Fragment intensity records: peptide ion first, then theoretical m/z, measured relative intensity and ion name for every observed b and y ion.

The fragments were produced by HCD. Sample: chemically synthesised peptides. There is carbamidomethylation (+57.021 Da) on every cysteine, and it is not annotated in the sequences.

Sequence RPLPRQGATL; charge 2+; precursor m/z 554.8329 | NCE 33
952.557 100 [y9], 855.505 7 [y8]
742.421 31 [y7], 620.399 4 [b5]
489.286 17 [b9^2], 476.782 10 [y9^2]
464.298 2 [b4], 438.762 5 [b8^2]
374.732 6 [b6^2], 367.245 15 [b3]
310.703 8 [b5^2], 254.161 5 [b2]
233.150 23 [y2], 132.102 7 [y1]

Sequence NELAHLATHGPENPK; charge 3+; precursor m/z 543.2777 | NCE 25
757.392 6 [y14^2], 692.870 100 [y13^2]
641.325 28 [y6], 636.328 78 [y12^2]
600.810 44 [y11^2], 584.304 11 [y5]
522.765 11 [b10^2], 494.254 11 [b9^2]
475.738 6 [y9^2], 389.696 11 [y7^2]
357.177 17 [b3], 244.166 6 [y2]
244.093 39 [b2]

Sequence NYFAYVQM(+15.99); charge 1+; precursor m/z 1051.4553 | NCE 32
758.351 10 [b6], 659.282 21 [b5]
556.244 11 [y4], 496.219 68 [b4]
425.182 100 [b3], 393.180 21 [y3]
294.112 54 [y2], 278.114 50 [b2]
166.053 15 [y1]

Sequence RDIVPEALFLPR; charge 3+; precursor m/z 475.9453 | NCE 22
1041.573 2 [b9], 942.541 5 [y8]
894.504 20 [b8], 845.488 4 [y7]
781.420 72 [b7], 716.445 17 [y6]
710.383 40 [b6], 645.408 26 [y5]
532.324 100 [y4], 521.290 4 [b9^2]
484.288 53 [b4], 471.774 29 [y8^2]
447.756 8 [b8^2], 391.214 25 [b7^2]
385.256 28 [y3], 358.726 3 [y6^2]
355.695 8 [b6^2], 323.208 15 [y5^2]
291.174 7 [b5^2], 272.172 17 [y2]
266.666 9 [y4^2], 175.119 2 [y1]

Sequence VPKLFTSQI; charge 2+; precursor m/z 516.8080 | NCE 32
933.540 86 [y8], 901.514 51 [b8]
836.488 37 [y7], 773.456 57 [b7]
708.393 6 [y6], 686.424 46 [b6]
595.309 9 [y5], 585.376 36 [b5]
467.274 40 [y8^2], 451.261 7 [b8^2]
448.240 9 [y4], 438.307 41 [b4]
387.231 8 [b7^2], 347.193 15 [y3]
343.715 6 [b6^2], 325.223 23 [b3]
260.160 31 [y2], 197.128 75 [b2]
132.102 100 [y1]

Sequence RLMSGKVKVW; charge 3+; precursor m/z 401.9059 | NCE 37
900.545 5 [b8], 772.450 42 [b7]
716.445 2 [y6], 673.381 91 [b6]
659.424 3 [y5], 545.286 92 [b5]
531.329 15 [y4], 500.310 10 [b9^2]
488.265 35 [b4], 450.776 16 [b8^2]
432.261 25 [y3], 402.242 15 [y7^2]
401.233 60 [b3], 386.729 24 [b7^2]
337.194 5 [b6^2], 330.216 3 [y5^2]
304.166 34 [y2], 270.192 100 [b2]
205.097 83 [y1]

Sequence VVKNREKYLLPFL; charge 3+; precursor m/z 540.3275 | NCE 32
1243.752 5 [b10], 1130.668 3 [b9]
854.521 2 [b7], 760.453 4 [y12^2]
744.440 38 [b12^2], 726.426 3 [b6]
710.919 13 [y11^2], 670.906 24 [b11^2]
646.872 2 [y10^2], 622.380 100 [b10^2]
565.838 24 [b9^2], 489.307 3 [y4]
427.764 2 [b7^2], 376.223 37 [y3]
279.170 30 [y2], 199.144 21 [b2]
132.102 61 [y1]

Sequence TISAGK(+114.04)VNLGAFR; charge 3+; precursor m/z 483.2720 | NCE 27
1075.601 8 [y9], 1018.579 3 [y8]
885.479 3 [b8], 776.441 56 [y7]
677.373 59 [y6], 673.881 2 [y12^2]
672.367 3 [b6], 617.339 100 [y11^2]
573.823 14 [y10^2], 563.330 23 [y5]
538.304 43 [y9^2], 509.793 14 [y8^2]
450.246 68 [y4], 393.224 7 [y3]
322.187 10 [y2], 302.171 6 [b3]
282.169 2 [y5^2], 215.139 45 [b2]
175.119 7 [y1]

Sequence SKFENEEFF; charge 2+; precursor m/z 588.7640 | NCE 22
1011.442 100 [b8], 961.394 9 [y7]
864.373 90 [b7], 735.331 12 [b6]
685.283 5 [y5], 606.288 6 [b5]
571.240 4 [y4], 506.225 6 [b8^2]
492.245 21 [b4], 442.197 4 [y3]
432.690 12 [b7^2], 368.169 2 [b6^2]
363.203 3 [b3], 313.155 55 [y2]
216.134 16 [b2], 166.086 100 [y1]

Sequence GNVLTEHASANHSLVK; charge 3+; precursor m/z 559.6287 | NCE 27
926.505 4 [y9], 855.468 4 [y8]
768.436 2 [y7], 765.887 2 [b15^2]
753.407 34 [y14^2], 716.352 1 [b14^2]
703.873 100 [y13^2], 697.399 2 [y6]
647.331 85 [y12^2], 596.807 12 [y11^2]
583.356 2 [y5], 532.286 22 [y10^2]
463.756 2 [y9^2], 446.297 3 [y4]
384.224 3 [b4], 359.265 1 [y3]
292.182 1 [y5^2], 271.140 34 [b3]
246.181 4 [y2], 172.072 66 [b2]
147.113 6 [y1]

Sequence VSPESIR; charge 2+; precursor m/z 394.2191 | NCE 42
688.362 13 [y6], 601.330 61 [y5]
504.278 100 [y4], 375.235 74 [y3]
301.169 31 [y5^2], 288.203 11 [y2]
187.108 16 [b2], 175.119 74 [y1]

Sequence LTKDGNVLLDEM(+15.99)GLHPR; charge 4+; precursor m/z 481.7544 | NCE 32
1083.525 5 [y9], 970.441 17 [y8]
855.414 10 [y7], 841.478 6 [b8]
728.394 54 [b7], 726.372 16 [y6]
629.325 43 [b6], 604.309 1 [y16^3]
599.819 5 [b11^2], 598.808 19 [y10^2]
579.336 46 [y5], 542.266 62 [y9^2]
522.315 9 [y4], 485.724 53 [y8^2]
428.211 21 [y7^2], 421.243 1 [b8^2]
409.231 46 [y3], 364.701 8 [b7^2]
363.689 14 [y6^2], 361.847 3 [y9^3]
315.166 5 [b6^2], 272.172 100 [y2]
215.139 5 [b2], 205.119 3 [y3^2]
175.119 14 [y1]

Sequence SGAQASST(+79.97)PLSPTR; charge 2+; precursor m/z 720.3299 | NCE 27
1224.562 1 [y11], 1096.503 68 [y10]
1067.441 3 [b11], 1025.466 86 [y9]
938.434 36 [y8], 851.402 9 [y7]
770.272 2 [b8], 676.814 2 [y13^2]
670.388 100 [y6], 648.303 5 [y12^2]
612.785 13 [y11^2], 589.258 4 [b7]
573.336 3 [y5], 548.755 3 [y10^2]
513.237 2 [y9^2], 502.226 18 [b6]
460.251 49 [y4], 415.194 40 [b5]
373.219 64 [y3], 344.156 38 [b4]
276.167 2 [y2], 216.098 26 [b3]
175.119 5 [y1], 145.061 9 [b2]

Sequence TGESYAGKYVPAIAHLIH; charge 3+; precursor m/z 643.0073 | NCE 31
1408.711 2 [b14], 1224.589 6 [b12]
1133.647 4 [y10], 1056.500 25 [b10]
970.583 4 [y9], 957.431 35 [b9]
913.483 5 [y17^2], 886.473 3 [b17^2]
884.973 3 [y16^2], 871.515 88 [y8]
829.930 5 [b16^2], 820.451 12 [y15^2]
794.368 14 [b8], 776.935 6 [y14^2]
774.462 15 [y7], 773.388 4 [b15^2]
703.425 19 [y6], 695.404 8 [y13^2]
669.340 1 [b13^2], 666.273 2 [b7]
659.885 6 [y12^2], 631.374 2 [y11^2]
612.798 3 [b12^2], 609.251 6 [b6]
590.341 31 [y5], 577.280 3 [b11^2]
538.214 3 [b5], 528.753 2 [b10^2]
519.304 35 [y4], 485.795 3 [y9^2]
479.219 8 [b9^2], 436.261 100 [y8^2]
397.688 3 [b8^2], 387.735 4 [y7^2]
382.245 12 [y3], 375.151 10 [b4]
352.216 10 [y6^2], 295.674 8 [y5^2]
288.119 24 [b3], 269.161 20 [y2]
260.156 7 [y4^2], 159.076 38 [b2]
156.077 86 [y1]